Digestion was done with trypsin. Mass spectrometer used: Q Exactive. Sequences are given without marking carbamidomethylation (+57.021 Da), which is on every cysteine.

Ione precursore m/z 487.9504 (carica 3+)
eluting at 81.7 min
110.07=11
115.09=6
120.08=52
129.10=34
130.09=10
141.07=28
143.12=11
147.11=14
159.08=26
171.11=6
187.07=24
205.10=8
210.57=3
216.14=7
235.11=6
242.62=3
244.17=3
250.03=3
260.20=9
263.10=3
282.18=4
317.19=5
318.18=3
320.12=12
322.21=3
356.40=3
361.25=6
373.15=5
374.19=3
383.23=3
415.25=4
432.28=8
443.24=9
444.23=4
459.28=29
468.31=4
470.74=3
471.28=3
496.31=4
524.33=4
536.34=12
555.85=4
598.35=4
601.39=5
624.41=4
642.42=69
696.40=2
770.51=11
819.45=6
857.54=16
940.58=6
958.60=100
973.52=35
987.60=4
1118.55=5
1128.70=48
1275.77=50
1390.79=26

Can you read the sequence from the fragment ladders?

The precursor's neutral mass is 1460.829 Da, given m/z 487.9504 and charge 3+.

y ions read from the C-terminal end; the starting point is water plus a proton (19.018):
y1 147.11: +128.09 = K
y2 260.20: +113.09 = L/I
y3 361.25: +101.05 = T
y4 432.28: +71.03 = A
y6 642.42: +210.14 = a gap that could be L/I + P
y7 770.51: +128.09 = K
y8 857.54: +87.03 = S
y9 958.60: +101.06 = T
y11 1128.70: +170.10 = a gap that could be A + V, or G + L/I
y12 1275.77: +147.07 = F
y13 1390.79: +115.02 = D
Taking the last y ion from MH+ leaves 71.05 = A

Putting the steps together: ADF{170.10}TSK{210.14}ATLK. This is not a full sequence. Leu and Ile weigh the same, so both are written L.

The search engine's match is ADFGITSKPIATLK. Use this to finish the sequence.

GI accounts for the 170.10 gap (calc. 170.106).
PI accounts for the 210.14 gap (calc. 210.137).
The peptide's calculated mass is 1460.824 Da.

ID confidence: 99%
Assigned peaks: {"y1": 147.11, "y2": 260.20, "y3": 361.25, "y4": 432.28, "y6": 642.42, "y7": 770.51, "y8": 857.54, "y9": 958.60, "y10(2+)": 536.34, "y11": 1128.70, "y12": 1275.77, "y13": 1390.79, "b2": 187.07, "y1-H2O": 129.10, "y1-NH3": 130.09, "y6-H2O": 624.41, "y9-H2O": 940.58, "y11-H2O(2+)": 555.85, "b4-H2O": 373.15, "a2": 159.08, "GI-CO internal": 143.12, "GI internal": 171.11, "FG internal": 205.10, "SK internal": 216.14, "DF-CO internal": 235.11, "DF internal": 263.10, "PIA internal": 282.18, "TSK internal": 317.19, "FGI internal": 318.18, "DFG internal": 320.12, "PIAT internal": 383.23, "PIATL internal": 496.31, "imm F": 120.08}